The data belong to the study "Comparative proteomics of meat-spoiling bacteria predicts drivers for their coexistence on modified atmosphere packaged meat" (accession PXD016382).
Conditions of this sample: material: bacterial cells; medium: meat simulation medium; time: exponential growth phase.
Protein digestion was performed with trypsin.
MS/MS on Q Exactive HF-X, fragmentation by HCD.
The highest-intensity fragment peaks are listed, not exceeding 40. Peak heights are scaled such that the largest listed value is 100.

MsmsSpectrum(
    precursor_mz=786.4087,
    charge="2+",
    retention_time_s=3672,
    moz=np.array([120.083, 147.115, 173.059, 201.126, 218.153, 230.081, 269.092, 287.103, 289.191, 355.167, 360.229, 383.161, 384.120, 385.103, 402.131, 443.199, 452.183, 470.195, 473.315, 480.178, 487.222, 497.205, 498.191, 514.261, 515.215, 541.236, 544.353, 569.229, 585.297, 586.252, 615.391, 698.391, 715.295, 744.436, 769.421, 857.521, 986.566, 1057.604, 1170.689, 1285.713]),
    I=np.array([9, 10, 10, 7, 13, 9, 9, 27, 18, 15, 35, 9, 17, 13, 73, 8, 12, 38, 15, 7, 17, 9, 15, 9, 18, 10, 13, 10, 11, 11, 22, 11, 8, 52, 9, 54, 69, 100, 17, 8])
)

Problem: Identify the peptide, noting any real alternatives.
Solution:
- DGNDLAEIEAAIAAAK	secure, 99%

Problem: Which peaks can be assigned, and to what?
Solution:
m/z 147.115: y1
m/z 173.059: b2
m/z 201.126: y2-NH3
m/z 218.153: y2
m/z 230.081: internal ND
m/z 269.092: b3-H2O
m/z 287.103: b3
m/z 289.191: y3
m/z 360.229: y4
m/z 384.120: b4-H2O
m/z 385.103: b4-NH3
m/z 402.131: b4
m/z 473.315: y5
m/z 487.222: a5
m/z 497.205: b5-H2O
m/z 498.191: b5-NH3
m/z 515.215: b5
m/z 544.353: y6
m/z 569.229: b6-NH3
m/z 586.252: b6
m/z 615.391: y7
m/z 715.295: b7
m/z 744.436: y8
m/z 857.521: y9
m/z 986.566: y10
m/z 1057.604: y11
m/z 1170.689: y12
m/z 1285.713: y13